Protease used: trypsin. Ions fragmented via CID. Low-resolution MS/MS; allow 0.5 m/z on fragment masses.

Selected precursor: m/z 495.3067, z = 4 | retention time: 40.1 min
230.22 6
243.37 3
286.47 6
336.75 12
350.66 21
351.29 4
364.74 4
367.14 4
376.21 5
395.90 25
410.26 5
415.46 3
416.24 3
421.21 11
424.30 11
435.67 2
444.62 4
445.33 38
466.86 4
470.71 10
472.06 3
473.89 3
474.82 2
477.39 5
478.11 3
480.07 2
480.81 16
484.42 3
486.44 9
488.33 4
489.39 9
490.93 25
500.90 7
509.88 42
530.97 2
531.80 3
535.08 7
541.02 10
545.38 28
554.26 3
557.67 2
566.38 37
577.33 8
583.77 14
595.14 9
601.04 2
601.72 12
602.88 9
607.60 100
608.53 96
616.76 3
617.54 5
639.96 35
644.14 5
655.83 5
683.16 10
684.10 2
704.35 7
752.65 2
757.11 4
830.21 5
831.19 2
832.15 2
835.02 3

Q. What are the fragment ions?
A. 376.21: y1; 395.90: y3^2; 445.33: y4^2; 509.88: y5^2; 566.38: y6^2; 639.96: y7^2; 350.66: b4^2; 424.30: b5^2; 480.81: b6^2; 545.38: b7^2; 595.14: b8^2; 490.93: precursor-18^4

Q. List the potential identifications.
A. (tmt)-RANEFLEVGK(tmt)K(tmt) (almost certain, 99%)

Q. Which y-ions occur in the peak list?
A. y1, y3, y4, y5, y6 and y7.

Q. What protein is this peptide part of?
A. Eukaryotic translation initiation factor 3 subunit A (Eif3a, P23116), residues 14 to 24.

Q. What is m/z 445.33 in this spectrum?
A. m/z 445.33 corresponds to y4^2, i.e. the last 4 residues (VGKK), charge 2+.

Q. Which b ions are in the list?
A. b4, b5, b6, b7 and b8.